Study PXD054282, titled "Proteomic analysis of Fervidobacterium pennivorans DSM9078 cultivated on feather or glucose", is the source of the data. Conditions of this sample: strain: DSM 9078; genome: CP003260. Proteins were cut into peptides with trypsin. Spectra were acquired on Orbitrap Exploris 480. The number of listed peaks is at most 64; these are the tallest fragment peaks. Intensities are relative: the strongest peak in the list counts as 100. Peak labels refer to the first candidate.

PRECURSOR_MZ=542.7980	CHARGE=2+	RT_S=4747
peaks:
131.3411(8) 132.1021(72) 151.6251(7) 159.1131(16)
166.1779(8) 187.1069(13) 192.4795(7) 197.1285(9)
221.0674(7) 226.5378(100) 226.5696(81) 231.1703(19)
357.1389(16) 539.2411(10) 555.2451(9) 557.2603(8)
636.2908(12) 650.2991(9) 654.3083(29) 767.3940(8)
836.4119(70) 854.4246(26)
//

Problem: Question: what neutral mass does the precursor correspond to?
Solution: 1083.581 Da = 2 × (m/z − 1.00728).

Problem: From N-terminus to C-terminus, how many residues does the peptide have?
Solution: Residues: 11.

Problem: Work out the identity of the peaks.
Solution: {"y1": 132.1021, "y2": 231.1703, "b2": 197.1285, "b7": 654.3083, "b8": 767.3940, "b9": 854.4246, "b9-H2O": 836.4119, "int. SV-CO": 159.1131, "int. SV": 187.1069, "int. PDGS": 357.1389, "int. PTPDGS": 555.2451, "int. PDGSIS": 557.2603}

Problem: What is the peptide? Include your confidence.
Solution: VPTPDGSISVL
ID confidence: 99%

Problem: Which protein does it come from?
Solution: Glyceraldehyde-3-phosphate dehydrogenase (Ferpe_0274, H9UA72), residues 232 to 242.

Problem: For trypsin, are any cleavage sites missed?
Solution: No, none.

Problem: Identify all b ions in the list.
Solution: b2, b7, b8 and b9.